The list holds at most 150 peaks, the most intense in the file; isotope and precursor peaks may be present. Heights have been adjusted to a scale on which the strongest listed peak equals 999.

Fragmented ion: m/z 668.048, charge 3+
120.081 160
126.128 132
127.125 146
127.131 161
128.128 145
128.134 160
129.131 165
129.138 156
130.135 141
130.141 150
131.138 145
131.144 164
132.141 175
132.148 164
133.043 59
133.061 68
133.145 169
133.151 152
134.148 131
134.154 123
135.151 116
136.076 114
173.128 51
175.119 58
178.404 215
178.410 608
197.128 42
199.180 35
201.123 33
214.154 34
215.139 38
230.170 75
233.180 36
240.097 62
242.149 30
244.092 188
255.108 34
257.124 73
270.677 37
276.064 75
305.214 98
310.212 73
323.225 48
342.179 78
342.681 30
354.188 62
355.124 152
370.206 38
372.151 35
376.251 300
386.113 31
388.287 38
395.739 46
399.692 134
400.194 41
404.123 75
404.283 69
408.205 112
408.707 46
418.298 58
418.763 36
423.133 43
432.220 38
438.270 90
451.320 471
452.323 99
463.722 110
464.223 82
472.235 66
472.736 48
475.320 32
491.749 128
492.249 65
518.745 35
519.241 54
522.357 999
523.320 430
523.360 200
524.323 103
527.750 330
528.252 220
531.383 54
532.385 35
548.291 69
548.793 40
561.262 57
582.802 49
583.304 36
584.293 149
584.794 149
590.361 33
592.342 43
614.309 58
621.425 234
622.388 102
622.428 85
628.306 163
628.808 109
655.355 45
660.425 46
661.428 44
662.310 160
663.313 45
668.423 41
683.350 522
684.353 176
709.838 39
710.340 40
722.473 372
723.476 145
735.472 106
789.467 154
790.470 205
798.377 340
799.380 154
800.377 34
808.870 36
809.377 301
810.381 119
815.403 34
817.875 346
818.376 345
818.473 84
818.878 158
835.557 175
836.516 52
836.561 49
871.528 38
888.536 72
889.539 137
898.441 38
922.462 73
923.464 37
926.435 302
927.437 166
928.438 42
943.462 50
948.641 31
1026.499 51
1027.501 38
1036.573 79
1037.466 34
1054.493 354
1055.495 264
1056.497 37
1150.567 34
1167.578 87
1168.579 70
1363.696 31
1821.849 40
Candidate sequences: {"(+304.21)-AFC(+57.02)DQQLLTVAK(+304.21)": 0.99}
Monoisotopic mass: 2001.1214 Da | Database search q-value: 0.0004 | From protein: Glutamyl-tRNA(Gln) amidotransferase subunit A, mitochondrial (QRSL1, Q9H0R6) | Position in protein: 481-492 | Taxon: Homo sapiens | Measured neutral mass: 2001.122 Da | Stretches of unproven order: none
Fragment annotation:
- imm. F, 120.081
- tag reporter, 126.128
- tag reporter, 127.125
- tag reporter, 127.131
- tag reporter, 128.128
- tag reporter, 128.134
- tag reporter, 129.131
- tag reporter, 129.138
- tag reporter, 130.135
- tag reporter, 130.141
- tag reporter, 131.138
- tag reporter, 131.144
- tag reporter, 132.141
- tag reporter, 132.148
- imm. C(cam), 133.043
- tag reporter, 133.145
- tag reporter, 133.151
- tag reporter, 134.148
- tag reporter, 134.154
- tag reporter, 135.151
- int. TV-CO, 173.128
- int. LT-H2O, 197.128
- int. TV, 201.123
- int. QL-CO, 214.154
- int. LT, 215.139
- int. QL, 242.149
- int. DQ, 244.092
- int. QQ, 257.124
- int. C(+57.02)D, 276.064
- intact tag, 305.214
- int. QQL, 370.206
- int. DQQ, 372.151
- b1, 376.251
- int. C(+57.02)DQ, 404.123
- int. FC(+57.02)D, 423.133
- y1, 451.320
- y1 13C, 452.323
- y2, 522.357
- b2, 523.320
- y2 13C, 523.360
- b2 13C, 524.323
- y3, 621.425
- y3 13C, 622.428
- a3, 655.355
- b3, 683.350
- b3 13C, 684.353
- y4, 722.473
- y4 13C, 723.476
- b4, 798.377
- b4 13C, 799.380
- b4 13C2, 800.377
- y5, 835.557
- y5 13C, 836.561
- a5, 898.441
- b5, 926.435
- b5 13C, 927.437
- b5 13C2, 928.438
- y6, 948.641
- a6, 1026.499
- a6 13C, 1027.501
- b6-NH3, 1037.466
- b6, 1054.493
- b6 13C, 1055.495
- b6 13C2, 1056.497
- b7, 1167.578
- b7 13C, 1168.579
- b9-H2O, 1363.696

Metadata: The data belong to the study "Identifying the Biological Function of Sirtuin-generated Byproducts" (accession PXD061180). Sample source (organism): Homo sapiens. Sample details: strain: HCT116; material: cell lysate; extract: soluble fraction after 48-58 °C heat gradient; multiplexed treatments: water control, O-acetyl-ADP-ribose, ADP-ribose, nicotinamide, NAD, AMP (1 mM each). Protein cleavage by trypsin. The mass spectrometer used was Orbitrap Fusion Lumos, with HCD as the fragmentation method.